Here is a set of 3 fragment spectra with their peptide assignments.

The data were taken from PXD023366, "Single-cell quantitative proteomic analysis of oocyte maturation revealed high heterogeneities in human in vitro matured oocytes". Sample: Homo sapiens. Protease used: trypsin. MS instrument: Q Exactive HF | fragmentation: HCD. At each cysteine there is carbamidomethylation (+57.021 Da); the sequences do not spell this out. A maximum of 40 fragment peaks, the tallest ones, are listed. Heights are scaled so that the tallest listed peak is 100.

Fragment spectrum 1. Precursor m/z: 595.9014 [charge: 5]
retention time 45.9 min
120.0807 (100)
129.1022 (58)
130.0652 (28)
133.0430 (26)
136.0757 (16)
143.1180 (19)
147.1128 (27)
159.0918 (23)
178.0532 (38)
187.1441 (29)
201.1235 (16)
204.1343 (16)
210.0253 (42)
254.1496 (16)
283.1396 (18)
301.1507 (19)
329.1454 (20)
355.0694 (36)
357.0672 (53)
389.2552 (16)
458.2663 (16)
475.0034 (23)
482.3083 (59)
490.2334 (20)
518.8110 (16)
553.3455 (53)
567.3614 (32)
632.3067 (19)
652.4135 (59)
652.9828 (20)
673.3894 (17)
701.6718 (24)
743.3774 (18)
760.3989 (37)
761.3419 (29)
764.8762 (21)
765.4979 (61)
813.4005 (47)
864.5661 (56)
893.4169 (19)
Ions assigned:
m/z 147.1128: y1+ +K
m/z 204.1343: y2+ +G
m/z 673.3894: y6+
m/z 458.2663: y8++ +NK
m/z 764.8762: y13++
m/z 813.4005: y14++ +P
m/z 893.4169: y15++ +C
m/z 701.6718: y18+++ +FGI
m/z 389.2552: b3+ +KFI
m/z 760.3989: b6+ +QEN
m/z 129.1022: y1-H2O+
m/z 743.3774: b6-NH3+
m/z 120.0807: Imm-F
m/z 133.0430: Imm-C(cam)
Possible peptides:
  KFIQENIFGICPHMTEDNKDLIQGK, probable
Modified residues: only the fixed ones
Explained intensity: 35%
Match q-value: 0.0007
Likely interfering peptide: GDGVVLVAPPLR (2+, m/z 596.86): b4+ 329.1454, y4+ 482.3083, y5+ 553.3455, y6+ 652.4135, y7+ 765.4979, y8+ 864.5661

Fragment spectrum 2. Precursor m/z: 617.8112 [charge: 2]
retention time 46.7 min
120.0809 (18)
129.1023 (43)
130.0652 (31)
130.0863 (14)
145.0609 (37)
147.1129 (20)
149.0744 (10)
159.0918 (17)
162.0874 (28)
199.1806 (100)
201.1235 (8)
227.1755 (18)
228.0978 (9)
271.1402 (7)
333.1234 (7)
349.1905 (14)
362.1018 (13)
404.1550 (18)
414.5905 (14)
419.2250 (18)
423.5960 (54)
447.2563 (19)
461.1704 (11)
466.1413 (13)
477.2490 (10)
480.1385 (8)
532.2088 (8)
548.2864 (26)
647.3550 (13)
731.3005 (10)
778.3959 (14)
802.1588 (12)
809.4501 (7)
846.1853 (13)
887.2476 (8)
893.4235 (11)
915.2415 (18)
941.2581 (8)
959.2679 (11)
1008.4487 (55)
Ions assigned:
m/z 147.1129: y1+ +K
m/z 349.1905: y3+ +AM
m/z 477.2490: y4+ +Q
m/z 548.2864: y5+ +A
m/z 647.3550: y6+ +V
m/z 778.3959: y7+ +M
m/z 893.4235: y8+ +D
m/z 1008.4487: y9+ +D
m/z 227.1755: b2+ +LI
m/z 129.1023: y1-H2O+
m/z 130.0863: y1-NH3+
m/z 199.1806: a2+
m/z 271.1402: int(AQA)
m/z 362.1018: int(DDM)
m/z 461.1704: int(DDMV)
Possible peptides:
  LIDDMVAQAMK, secure
Modified residues: none
Explained intensity: 48%
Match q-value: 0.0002

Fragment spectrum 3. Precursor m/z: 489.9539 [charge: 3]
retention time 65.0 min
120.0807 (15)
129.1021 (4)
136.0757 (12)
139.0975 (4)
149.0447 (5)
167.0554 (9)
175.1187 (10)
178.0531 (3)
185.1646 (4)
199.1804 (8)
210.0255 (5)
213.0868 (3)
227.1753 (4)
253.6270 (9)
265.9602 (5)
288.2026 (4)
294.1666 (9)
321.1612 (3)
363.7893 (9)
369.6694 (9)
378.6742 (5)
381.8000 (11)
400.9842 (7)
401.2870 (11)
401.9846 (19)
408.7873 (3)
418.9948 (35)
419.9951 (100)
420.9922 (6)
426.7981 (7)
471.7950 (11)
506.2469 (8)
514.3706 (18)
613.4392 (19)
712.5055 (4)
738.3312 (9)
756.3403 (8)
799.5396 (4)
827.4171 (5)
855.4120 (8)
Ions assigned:
m/z 175.1187: y1+ +R
m/z 288.2026: y2+ +L
m/z 401.2870: y3+ +L
m/z 514.3706: y4+ +L
m/z 613.4392: y5+ +V
m/z 712.5055: y6+ +V
m/z 799.5396: y7+ +S
m/z 294.1666: b2+ +RH
m/z 506.2469: b4+ +PD
m/z 253.6270: b4++
m/z 756.3403: b6+ +YS
m/z 378.6742: b6++
m/z 855.4120: b7+ +V
m/z 738.3312: b6-H2O+
m/z 369.6694: b6-H2O++
m/z 827.4171: a7+
m/z 136.0757: Imm-Y
Possible peptides:
  RHPDYSVVLLLR, secure
Modified residues: none
Explained intensity: 35%
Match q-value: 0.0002